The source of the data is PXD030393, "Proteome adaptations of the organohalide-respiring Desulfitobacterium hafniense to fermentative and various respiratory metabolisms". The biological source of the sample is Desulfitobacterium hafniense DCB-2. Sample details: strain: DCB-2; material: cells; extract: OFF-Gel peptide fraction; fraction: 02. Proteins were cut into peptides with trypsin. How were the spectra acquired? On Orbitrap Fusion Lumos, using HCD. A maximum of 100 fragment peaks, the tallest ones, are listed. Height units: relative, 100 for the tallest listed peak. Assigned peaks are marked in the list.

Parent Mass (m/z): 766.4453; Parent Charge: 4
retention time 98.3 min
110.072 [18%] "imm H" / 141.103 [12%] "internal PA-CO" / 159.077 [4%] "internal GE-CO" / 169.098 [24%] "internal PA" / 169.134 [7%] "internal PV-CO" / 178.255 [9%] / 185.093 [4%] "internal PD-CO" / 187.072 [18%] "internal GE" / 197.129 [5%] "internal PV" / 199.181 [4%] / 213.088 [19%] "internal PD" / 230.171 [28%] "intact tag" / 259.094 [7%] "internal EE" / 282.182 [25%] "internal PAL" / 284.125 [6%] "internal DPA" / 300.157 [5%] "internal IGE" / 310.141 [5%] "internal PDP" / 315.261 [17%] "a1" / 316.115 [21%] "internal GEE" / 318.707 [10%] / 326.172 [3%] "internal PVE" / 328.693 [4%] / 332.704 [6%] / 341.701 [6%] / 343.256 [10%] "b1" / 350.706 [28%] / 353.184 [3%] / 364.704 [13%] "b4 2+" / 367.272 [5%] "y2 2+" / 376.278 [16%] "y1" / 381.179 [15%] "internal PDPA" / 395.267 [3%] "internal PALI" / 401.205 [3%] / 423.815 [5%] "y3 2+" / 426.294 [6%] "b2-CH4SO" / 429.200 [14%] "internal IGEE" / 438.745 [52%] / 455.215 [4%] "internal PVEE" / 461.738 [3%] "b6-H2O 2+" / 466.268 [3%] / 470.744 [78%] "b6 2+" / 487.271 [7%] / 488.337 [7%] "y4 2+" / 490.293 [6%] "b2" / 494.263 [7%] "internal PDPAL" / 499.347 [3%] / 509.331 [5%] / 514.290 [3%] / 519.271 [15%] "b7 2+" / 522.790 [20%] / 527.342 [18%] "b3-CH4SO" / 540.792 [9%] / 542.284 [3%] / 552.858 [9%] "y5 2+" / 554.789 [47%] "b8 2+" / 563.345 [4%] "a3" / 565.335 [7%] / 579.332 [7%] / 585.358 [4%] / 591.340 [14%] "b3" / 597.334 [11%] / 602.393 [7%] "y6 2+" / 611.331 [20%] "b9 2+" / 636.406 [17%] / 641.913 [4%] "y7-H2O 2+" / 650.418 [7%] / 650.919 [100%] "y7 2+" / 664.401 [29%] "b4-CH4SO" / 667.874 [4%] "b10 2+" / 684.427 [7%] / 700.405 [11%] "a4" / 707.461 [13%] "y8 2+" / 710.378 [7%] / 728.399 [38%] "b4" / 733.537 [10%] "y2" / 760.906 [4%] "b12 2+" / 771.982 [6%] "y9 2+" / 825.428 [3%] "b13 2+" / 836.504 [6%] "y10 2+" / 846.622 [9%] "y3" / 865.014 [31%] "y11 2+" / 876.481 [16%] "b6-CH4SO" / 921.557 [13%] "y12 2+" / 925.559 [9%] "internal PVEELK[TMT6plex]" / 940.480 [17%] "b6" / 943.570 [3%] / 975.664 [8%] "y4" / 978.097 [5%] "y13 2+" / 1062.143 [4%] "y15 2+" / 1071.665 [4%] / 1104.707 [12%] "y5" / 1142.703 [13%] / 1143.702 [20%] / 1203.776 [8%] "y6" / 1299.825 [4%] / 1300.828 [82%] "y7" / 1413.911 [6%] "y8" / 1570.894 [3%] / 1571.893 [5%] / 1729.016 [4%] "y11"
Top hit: [TMT6plex]-IM[Oxidation]THPDPALIGEEIPVEELK[TMT6plex]K[TMT6plex] - very high, 99%
Chemical formula: C130[13C]12H235N28[15N]3O40S; Calculated mass: 3061.7342 Da; Precursor mass error: +5.8 ppm; Share of listed intensity explained: 77%; Backbone bonds with an ion: 19 of 20; Residues whose order the peaks leave open: P5-D6